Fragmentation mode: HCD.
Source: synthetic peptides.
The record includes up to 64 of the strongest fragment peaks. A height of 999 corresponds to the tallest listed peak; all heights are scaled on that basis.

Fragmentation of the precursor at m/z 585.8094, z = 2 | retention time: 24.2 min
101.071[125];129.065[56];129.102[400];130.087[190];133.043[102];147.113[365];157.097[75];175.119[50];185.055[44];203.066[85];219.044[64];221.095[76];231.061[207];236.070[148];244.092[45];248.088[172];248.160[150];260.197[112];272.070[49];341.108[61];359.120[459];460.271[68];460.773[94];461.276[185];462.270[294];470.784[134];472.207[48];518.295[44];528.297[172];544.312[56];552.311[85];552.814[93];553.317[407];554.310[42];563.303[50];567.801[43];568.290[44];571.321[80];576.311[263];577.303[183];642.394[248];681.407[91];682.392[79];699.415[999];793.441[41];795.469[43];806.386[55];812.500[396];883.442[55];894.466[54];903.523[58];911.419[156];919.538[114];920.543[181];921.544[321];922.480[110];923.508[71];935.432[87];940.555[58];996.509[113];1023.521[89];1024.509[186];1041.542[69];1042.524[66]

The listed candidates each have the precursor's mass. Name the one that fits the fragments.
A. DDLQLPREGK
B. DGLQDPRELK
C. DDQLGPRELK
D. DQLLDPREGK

(C)

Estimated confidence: 99%
Peaks accounted for:
ion	m/z
y6	699.415
b3	359.120
y1-H2O	129.102
y7	812.500
y1	147.113
y8-NH3++	462.270
y5	642.394
b2	231.061
y1-NH3	130.087
b9	1024.509
y9++	528.297
b8	911.419
y8++	470.784
immonium Q	101.071
a9	996.509
y2	260.197
y6-H2O	681.407
a2	203.066
y6-NH3	682.392
b3-H2O	341.108
y8	940.555
b4	472.207
int(DQ)	244.092
y7-NH3	795.469